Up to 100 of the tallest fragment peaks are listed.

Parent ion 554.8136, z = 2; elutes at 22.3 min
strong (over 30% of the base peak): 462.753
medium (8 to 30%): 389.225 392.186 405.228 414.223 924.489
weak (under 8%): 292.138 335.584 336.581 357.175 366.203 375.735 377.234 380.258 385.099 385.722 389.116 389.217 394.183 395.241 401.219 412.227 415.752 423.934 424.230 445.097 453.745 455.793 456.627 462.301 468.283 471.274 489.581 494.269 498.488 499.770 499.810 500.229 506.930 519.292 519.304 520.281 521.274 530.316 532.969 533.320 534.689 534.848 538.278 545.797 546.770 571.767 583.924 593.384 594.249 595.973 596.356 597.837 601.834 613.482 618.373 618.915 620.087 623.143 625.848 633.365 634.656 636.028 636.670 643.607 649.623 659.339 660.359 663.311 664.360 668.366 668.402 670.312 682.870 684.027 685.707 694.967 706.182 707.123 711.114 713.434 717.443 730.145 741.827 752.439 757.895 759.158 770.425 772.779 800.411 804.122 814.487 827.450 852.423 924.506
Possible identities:
- ALPGHLKPFE (confidence 0.99)
Monoisotopic mass: 1107.6077 Da
Precursor error: +4.5 ppm
Explained intensity: 37%
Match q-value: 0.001
Neutral mass: 1107.613 Da
What each peak is:
| m/z | ion |
|---|---|
| 385.722 | y6^2+ |
| 392.186 | y3 |
| 405.228 | y7-H2O^2+ |
| 414.223 | y7^2+ |
| 453.745 | y8-H2O^2+ |
| 462.753 | y8^2+ |
| 519.292 | y9^2+ |
| 520.281 | y4 |
| 533.320 | internal PGHLK |
| 545.797 | prec-H2O^2+ |
| 633.365 | y5 |
| 717.443 | b7 |
| 770.425 | y6 |
| 814.487 | b8 |
| 827.450 | y7 |
| 924.489 | y8 |

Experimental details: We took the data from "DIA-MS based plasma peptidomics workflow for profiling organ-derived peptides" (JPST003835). The biological source of the sample is Mus musculus. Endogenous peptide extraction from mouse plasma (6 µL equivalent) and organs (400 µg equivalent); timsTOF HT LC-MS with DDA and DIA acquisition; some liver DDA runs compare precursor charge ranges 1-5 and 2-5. Sample details: material: liver; extract: endogenous peptide extract. The peptides were analyzed without enzymatic digestion. Acquisition instrument: timsTOF HT.